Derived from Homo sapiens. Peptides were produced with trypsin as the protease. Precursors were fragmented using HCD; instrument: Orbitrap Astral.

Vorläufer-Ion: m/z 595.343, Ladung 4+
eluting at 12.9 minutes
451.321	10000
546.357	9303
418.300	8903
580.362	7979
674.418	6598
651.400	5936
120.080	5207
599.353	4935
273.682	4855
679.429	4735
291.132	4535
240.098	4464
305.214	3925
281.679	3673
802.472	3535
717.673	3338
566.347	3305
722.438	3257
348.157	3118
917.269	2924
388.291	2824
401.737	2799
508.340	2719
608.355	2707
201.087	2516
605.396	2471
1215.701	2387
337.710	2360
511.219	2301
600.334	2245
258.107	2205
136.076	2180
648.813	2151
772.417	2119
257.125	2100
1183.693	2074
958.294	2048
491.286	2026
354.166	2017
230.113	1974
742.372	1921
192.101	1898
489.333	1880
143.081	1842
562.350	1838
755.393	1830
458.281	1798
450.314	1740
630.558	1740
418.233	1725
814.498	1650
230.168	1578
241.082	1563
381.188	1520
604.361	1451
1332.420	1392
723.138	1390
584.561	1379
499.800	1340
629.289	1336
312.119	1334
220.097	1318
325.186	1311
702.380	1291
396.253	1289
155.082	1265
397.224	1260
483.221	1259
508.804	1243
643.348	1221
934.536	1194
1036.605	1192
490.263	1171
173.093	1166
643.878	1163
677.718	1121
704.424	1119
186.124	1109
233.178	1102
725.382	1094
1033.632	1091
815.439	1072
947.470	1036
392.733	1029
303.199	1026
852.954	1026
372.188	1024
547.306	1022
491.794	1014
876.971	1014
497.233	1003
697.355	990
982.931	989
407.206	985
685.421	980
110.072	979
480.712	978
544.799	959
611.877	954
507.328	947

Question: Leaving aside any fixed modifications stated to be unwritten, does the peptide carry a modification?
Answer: Yes, it has a TMTpro tag on the N-terminus and a TMTpro tag on K16.

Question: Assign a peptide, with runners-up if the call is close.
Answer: (tmtpro)-LQQQLTQAAQELAAEK(tmtpro), high, 99%

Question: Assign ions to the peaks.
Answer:
- 451.321: y_1
- 580.362: y_2
- 651.400: y_3
- 722.438: y_4
- 418.300: b_1
- 546.357: b_2
- 674.418: b_3
- 802.472: b_4
- 1215.701: b_8
- 562.350: y_2-H2O
- 281.679: y_2-H2O++
- 704.424: y_4-H2O
- 372.188: int(TQAA)
- 305.214: intact tag

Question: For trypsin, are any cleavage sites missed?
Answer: Missed cleavages: none.

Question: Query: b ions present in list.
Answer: b1, b2, b3, b4 and b8.

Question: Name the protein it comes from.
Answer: Early endosome antigen 1 (EEA1, Q15075), residues 996 to 1011.